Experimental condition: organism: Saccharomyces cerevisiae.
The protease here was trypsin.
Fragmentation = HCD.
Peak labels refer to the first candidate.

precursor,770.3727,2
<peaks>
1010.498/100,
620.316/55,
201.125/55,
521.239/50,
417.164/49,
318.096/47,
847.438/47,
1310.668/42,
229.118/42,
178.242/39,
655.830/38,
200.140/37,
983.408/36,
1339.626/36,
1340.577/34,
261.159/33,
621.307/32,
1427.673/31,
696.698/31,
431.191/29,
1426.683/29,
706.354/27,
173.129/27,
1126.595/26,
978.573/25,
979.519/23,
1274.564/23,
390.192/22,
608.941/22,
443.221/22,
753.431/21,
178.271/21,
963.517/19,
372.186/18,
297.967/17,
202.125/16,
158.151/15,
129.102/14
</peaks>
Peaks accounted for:
mz,ion
261.159,y2 +NK
390.192,y3 +E
521.239,y4 +M
620.316,y5 +V
847.438,y7 +NI
1010.498,y8 +Y
1339.626,y11 +DDV
201.125,b2 +IS
129.102,y1-H2O
372.186,y3-H2O
173.129,a2
318.096,int(SDD)
417.164,int(SDDV)
What it could be:
1. ISDDVYNIVMENK, secure
Molecular formula: C66H106N16O24S; Theoretical neutral mass: 1538.7287 Da; Precursor error: +1.4 ppm; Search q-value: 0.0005